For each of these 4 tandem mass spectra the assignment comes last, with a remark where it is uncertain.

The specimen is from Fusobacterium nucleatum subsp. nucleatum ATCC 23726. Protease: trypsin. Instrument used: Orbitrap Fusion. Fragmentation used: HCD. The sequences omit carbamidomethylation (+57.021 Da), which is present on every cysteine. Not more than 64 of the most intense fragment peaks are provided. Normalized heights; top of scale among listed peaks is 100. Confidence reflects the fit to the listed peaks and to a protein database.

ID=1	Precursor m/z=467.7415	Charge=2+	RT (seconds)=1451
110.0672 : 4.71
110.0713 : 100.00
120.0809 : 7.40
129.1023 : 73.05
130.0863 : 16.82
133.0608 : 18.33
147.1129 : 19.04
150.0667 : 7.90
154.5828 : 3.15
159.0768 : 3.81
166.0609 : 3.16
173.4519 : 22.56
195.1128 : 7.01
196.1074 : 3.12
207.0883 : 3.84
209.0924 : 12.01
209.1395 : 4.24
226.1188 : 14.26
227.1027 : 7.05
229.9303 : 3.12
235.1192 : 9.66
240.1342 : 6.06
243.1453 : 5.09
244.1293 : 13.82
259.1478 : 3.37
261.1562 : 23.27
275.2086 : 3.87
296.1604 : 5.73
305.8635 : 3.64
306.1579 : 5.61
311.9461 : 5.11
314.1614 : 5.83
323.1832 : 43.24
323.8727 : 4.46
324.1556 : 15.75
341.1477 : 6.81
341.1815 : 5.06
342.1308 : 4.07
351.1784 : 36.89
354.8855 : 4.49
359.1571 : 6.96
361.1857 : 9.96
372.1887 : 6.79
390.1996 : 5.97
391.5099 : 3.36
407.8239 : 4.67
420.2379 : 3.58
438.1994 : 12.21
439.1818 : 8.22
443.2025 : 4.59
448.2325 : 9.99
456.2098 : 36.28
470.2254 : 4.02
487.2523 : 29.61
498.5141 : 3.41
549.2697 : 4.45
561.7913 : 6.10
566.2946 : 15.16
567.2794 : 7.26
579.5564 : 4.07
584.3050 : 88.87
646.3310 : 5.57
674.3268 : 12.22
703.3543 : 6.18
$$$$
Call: GGVHPPENK
Match confidence: high
Ion assignments: 110.07 [Imm-H] | 584.31 [y5] | 129.10 [y1-H2O] | 323.18 [a4] | 351.18 [b4] | 487.25 [y4] | 261.16 [y2] | 147.11 [y1] | 130.09 [y1-NH3] | 324.16 [internal-PPE] | 566.29 [y5-H2O] | 244.13 [y4 2+] | 674.33 [b7] | 438.20 [internal-PPEN] | 209.09 [internal-PE-H2O] | 448.23 [b5] | 361.19 [y6 2+] | 235.12 [internal-HP] | 567.28 [y5-NH3] | 227.10 [internal-PE] | 195.11 [internal-PP] | 341.15 [internal-PEN] | 372.19 [y3-H2O] | 703.35 [y6-H2O] | 390.20 [y3] | 646.33 [a7] | 243.15 [y2-H2O] | 470.23 [y4-NH3] | 420.24 [a5] | 196.11 [b3-H2O]

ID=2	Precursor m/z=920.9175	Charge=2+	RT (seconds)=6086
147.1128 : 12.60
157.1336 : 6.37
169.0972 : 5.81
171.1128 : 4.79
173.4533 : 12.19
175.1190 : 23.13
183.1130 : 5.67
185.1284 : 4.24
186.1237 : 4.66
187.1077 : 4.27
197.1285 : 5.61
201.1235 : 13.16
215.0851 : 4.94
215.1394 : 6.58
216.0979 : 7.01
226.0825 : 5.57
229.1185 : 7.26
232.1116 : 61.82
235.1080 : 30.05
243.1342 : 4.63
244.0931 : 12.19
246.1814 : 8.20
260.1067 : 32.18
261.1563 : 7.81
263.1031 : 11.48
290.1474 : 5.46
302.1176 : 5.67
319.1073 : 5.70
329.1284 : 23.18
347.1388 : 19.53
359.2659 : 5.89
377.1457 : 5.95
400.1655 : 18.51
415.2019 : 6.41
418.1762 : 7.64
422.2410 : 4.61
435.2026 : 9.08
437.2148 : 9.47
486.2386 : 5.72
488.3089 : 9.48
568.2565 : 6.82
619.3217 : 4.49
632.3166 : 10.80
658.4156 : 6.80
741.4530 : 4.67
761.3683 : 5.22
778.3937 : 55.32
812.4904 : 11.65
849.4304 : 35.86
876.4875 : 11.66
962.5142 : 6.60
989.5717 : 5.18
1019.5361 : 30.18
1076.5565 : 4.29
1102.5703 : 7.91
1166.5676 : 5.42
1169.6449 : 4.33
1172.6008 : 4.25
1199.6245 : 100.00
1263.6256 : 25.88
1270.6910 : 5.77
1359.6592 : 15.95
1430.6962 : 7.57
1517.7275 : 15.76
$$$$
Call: CVSACPM(+15.99)GLAPLMFDR
Match confidence: high
Ion assignments: 1199.62 [y11-CH4SO] | 232.11 [a2] | 778.39 [y6] | 849.43 [y7] | 260.11 [b2] | 1019.54 [y9] | 1263.63 [y11] | 329.13 [b3-H2O] | 175.12 [y1] | 347.14 [b3] | 400.17 [b4-H2O] | 1359.66 [y12-CH4SO] | 1517.73 [y14-CH4SO] | 632.32 [y11 2+] | 437.21 [y3] | 1102.57 [y10-CH4SO] | 418.18 [b4] | 1430.70 [y13-CH4SO] | 568.26 [y4] | 962.51 [y8] | 415.20 [internal-PM(+15.99)GL] | 157.13 [internal-LA-CO] | 169.10 [internal-AP] | 486.24 [internal-PM(+15.99)GLA] | 319.11 [internal-SAC] | 302.12 [internal-PM(+15.99)G] | 290.15 [y2] | 1166.57 [y10] | 761.37 [y6-NH3] | 171.11 [internal-GL] | 187.11 [internal-VS] | 185.13 [internal-LA]
Probably mixed in: DFNETDEIAM(+15.99)GIEIVK [z=2] - 147.11 [y1] | 246.18 [y2] | 263.10 [b2] | 359.27 [y3] | 377.15 [b3] | 488.31 [y4] | 658.42 [y6] | 876.49 [y8] | 989.57 [y9]

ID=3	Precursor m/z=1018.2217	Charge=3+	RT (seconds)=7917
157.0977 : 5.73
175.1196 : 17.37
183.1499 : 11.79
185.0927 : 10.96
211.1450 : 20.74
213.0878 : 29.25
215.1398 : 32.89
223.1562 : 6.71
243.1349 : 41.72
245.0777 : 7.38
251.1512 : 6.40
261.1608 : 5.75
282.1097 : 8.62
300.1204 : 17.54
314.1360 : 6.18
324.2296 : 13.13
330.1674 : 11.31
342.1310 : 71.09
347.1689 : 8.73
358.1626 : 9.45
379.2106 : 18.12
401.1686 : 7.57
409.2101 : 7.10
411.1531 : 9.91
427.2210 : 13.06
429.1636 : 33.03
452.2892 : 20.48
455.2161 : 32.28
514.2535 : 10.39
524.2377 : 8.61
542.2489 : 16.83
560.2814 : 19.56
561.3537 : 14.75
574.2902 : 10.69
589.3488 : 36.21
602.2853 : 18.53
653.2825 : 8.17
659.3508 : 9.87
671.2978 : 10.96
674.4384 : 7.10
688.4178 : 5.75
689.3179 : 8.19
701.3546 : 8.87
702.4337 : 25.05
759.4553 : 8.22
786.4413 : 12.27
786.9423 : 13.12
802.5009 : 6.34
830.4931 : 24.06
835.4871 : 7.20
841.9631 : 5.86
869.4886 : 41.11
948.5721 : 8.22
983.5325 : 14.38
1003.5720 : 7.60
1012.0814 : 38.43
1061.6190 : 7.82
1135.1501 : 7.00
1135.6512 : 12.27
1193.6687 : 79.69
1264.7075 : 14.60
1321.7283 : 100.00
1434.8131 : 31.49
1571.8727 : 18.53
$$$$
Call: LESPDEIFVPLLQHIGAPLNPLVNVGDR
Match confidence: low
Competing matches: LESPDEIFVPLLQHIGAPLNPIVNVGDR [low]
Ion assignments for the leading candidate: 1321.73 [y13] | 1193.67 [y11] | 342.13 [internal-PDE] | 243.13 [b2] | 869.49 [y8] | 1012.08 [y19 2+] | 589.35 [internal-PLLQH] | 429.16 [internal-ESPD] | 215.14 [a2] | 455.22 [internal-PDEI] | 1434.81 [y14] | 213.09 [internal-PD] | 702.43 [internal-PLLQHI] | 211.15 [internal-PL] | 452.29 [internal-PLLQ] | 560.28 [y5] | 602.29 [internal-PDEIF] | 1571.87 [y15] | 379.21 [internal-LQH] | 300.12 [internal-SPD] | 175.12 [y1] | 542.25 [b5] | 1264.71 [y12] | 983.53 [y9] | 324.23 [internal-PLL] | 786.94 [y15 2+ M+1] | 427.22 [b4] | 786.44 [y15 2+] | 1135.65 [y21 2+ M+1] | 183.15 [internal-PL-CO] | 330.17 [b3] | 185.09 [internal-SP] | 671.30 [b6] | 514.25 [a5] | 659.35 [y6] | 358.16 [internal-DEI] | 701.35 [internal-PDEIFV] | 347.17 [y3] | 282.11 [internal-SPD-H2O] | 524.24 [b5-H2O] | 653.28 [b6-H2O] | 1061.62 [y20 2+] | 1003.57 [y19-NH3 2+] | 245.08 [internal-DE] | 409.21 [b4-H2O] | 1135.15 [y21 2+] | 223.16 [internal-HI-CO] | 251.15 [internal-HI] | 314.14 [internal-ESP] | 841.96 [y16-NH3 2+] | 261.16 [internal-IF] | 157.10 [internal-VG]

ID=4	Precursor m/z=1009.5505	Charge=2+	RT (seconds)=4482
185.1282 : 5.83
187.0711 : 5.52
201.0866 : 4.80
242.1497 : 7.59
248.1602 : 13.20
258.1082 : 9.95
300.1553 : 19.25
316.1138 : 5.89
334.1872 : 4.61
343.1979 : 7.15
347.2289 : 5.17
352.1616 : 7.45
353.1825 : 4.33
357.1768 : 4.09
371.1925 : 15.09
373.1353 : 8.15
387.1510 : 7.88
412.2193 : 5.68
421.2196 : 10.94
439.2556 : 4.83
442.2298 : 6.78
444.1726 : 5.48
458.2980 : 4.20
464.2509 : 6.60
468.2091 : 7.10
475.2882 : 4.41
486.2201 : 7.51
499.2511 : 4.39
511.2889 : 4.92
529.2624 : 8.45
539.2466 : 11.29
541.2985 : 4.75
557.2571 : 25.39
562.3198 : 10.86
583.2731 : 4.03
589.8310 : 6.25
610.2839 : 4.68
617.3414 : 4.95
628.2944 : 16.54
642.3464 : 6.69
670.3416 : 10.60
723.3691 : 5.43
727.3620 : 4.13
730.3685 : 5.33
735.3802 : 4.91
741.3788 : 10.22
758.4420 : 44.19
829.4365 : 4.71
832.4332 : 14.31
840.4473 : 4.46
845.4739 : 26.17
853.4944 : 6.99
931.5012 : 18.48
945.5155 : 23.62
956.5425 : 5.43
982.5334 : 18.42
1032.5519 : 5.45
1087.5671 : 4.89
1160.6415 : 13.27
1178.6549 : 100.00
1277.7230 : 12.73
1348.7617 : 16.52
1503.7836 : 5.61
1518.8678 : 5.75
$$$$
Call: IADAEGLAVPVHSPVSGAVTK
Match confidence: high
Ion assignments: 1178.65 [y12] | 758.44 [y8] | 845.47 [y9] | 557.26 [b6] | 300.16 [b3] | 982.53 [y10] | 1348.76 [y14] | 371.19 [b4] | 1160.64 [y12-H2O] | 248.16 [y2] | 1277.72 [y13] | 539.25 [b6-H2O] | 421.22 [internal-PVHS] | 562.32 [y6] | 670.34 [b7] | 741.38 [b8] | 258.11 [internal-ADA] | 529.26 [a6] | 373.14 [internal-DAEG] | 387.15 [internal-ADAE] | 242.15 [internal-GLA] | 343.20 [a4] | 642.35 [a7] | 589.83 [y12 2+] | 316.11 [internal-DAE] | 185.13 [b2] | 1518.87 [y16] | 412.22 [internal-PVSGA] | 187.07 [internal-AD] | 723.37 [b8-H2O] | 347.23 [y3] | 617.34 [internal-PVHSPV] | 511.29 [internal-PVSGAV] | 201.09 [internal-AE] | 334.19 [internal-PVH] | 840.45 [b9] | 475.29 [y5] | 353.18 [b4-H2O]